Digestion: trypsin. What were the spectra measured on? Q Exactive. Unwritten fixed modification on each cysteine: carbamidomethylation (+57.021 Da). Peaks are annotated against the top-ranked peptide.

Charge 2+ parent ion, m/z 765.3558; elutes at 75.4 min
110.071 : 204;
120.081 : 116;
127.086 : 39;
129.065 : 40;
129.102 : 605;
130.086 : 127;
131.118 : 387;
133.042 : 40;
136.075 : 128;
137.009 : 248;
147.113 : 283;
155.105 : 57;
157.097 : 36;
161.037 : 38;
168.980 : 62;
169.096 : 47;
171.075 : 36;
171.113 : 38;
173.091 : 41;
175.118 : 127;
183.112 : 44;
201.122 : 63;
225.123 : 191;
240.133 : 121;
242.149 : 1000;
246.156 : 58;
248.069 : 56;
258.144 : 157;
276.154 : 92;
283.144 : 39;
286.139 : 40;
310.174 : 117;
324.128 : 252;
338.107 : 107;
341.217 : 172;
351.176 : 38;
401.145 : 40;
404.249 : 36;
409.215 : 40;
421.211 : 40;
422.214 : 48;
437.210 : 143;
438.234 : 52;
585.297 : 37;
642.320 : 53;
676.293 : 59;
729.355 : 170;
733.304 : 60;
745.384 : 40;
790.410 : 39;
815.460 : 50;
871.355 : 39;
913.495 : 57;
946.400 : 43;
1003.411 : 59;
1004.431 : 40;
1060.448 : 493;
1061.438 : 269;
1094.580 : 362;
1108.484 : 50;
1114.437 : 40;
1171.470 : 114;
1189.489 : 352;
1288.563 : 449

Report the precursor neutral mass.
The neutral mass is 1528.697 Da, from (m/z − 1.00728) × 2.

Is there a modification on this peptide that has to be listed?
No, none.

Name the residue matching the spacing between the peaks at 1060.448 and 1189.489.
The peaks are 129.041 apart, matching glutamate (E) with residue mass 129.043.

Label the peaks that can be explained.
147.11 -> y1 +K | 310.17 -> y2 +Y | 438.23 -> y3 +Q | 585.30 -> y4 +F | 642.32 -> y5 +G | 729.36 -> y6 +S | 946.40 -> y8 +GC | 1060.45 -> y10 +GG | 1189.49 -> y11 +E | 1288.56 -> y12 +V | 242.15 -> b2 +LQ | 341.22 -> b3 +V | 129.10 -> y1-H2O | 130.09 -> y1-NH3 | 421.21 -> y3-NH3 | 1171.47 -> y11-H2O | 225.12 -> b2-NH3 | 871.36 -> b9-NH3 | 248.07 -> internal CS | 286.14 -> internal VEG | 120.08 -> immonium F | 133.04 -> immonium C(cam) | 136.08 -> immonium Y

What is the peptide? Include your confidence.
1. LQVEGGGCSGFQYK | 0.99

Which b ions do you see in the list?
b2 and b3.

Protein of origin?
Iron-sulfur cluster assembly 2 homolog, mitochondrial (EGK_18377, G7MYT2, Macaca mulatta), residues 72 to 85 (shared; other genes: 2).